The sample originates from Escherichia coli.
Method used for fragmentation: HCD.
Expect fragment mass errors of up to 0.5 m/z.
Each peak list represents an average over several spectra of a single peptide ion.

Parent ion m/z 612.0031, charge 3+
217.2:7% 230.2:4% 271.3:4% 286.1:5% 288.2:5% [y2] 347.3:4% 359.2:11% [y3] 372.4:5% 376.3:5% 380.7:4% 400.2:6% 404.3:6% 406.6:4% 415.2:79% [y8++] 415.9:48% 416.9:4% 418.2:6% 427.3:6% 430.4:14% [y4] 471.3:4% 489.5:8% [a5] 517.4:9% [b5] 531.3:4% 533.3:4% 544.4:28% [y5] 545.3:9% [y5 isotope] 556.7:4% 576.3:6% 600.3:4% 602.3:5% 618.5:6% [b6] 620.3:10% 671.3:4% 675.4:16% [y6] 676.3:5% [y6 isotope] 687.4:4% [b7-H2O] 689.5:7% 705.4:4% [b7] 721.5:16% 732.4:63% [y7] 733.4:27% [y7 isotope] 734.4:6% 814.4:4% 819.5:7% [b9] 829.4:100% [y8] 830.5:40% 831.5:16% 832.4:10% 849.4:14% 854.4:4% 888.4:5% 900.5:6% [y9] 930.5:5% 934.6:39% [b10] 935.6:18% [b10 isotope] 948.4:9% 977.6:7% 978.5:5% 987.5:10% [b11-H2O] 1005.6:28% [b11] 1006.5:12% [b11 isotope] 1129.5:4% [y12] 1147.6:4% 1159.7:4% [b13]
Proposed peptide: KIGVL(+6)TSGGDAPGMNAAIR [very high, 99%]
Mods: a heavy SILAC label on L5
Chemical formula: C71[13C]6H134N24O25S
Matched intensity: 62%
Cleavages seen: 12 of 18